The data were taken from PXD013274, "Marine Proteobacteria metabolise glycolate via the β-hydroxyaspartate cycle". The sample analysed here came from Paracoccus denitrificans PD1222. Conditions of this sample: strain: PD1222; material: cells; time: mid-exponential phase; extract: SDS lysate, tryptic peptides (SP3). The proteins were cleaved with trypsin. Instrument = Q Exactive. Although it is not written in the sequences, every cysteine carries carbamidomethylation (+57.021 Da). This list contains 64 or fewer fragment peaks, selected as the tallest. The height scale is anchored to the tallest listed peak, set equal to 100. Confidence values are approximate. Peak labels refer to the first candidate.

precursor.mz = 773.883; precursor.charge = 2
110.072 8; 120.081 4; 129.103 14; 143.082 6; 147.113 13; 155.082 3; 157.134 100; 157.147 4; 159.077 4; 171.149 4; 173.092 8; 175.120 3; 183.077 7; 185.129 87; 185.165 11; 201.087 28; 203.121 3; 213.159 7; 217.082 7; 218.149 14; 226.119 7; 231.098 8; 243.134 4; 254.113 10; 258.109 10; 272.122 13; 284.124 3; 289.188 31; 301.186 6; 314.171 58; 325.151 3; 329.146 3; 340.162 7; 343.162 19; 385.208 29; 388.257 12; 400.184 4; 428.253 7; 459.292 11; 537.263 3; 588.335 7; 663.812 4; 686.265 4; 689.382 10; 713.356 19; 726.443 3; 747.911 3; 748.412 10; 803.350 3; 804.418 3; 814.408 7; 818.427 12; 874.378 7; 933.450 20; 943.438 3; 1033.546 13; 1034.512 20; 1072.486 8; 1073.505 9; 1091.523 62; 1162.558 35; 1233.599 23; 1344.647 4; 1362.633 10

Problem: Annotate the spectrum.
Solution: y1-H2O (129.103); y1 (147.113); a2 (157.134); int GT (159.077); int EA-CO (173.092); int EA-H2O (183.077); b2 (185.129); int EA (201.087); int TD (217.082); y2 (218.149); int ET (231.098); int IE (243.134); int EAA-H2O (254.113); int EAA (272.122); y3 (289.188); b3 (314.171); b4 (385.208); y4 (388.257); y5 (459.292); y11-H2O²⁺ (537.263); y6 (588.335); y7 (689.382); y8 (818.427); y9 (933.450); y11-H2O (1073.505); y11 (1091.523); y12 (1162.558); y13 (1233.599); y14 (1362.633)

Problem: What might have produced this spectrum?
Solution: AIEAAGTDETEAVAAK
Chance of being right: 99%
Could also be: n/a
Likely also present: AADAFEETPPQSER (2+, m/z 774.35): b2 (143.082); y1 (175.120); b3 (258.109); b4 (329.146); y6 (713.356); y7 (814.408); y9 (1072.486)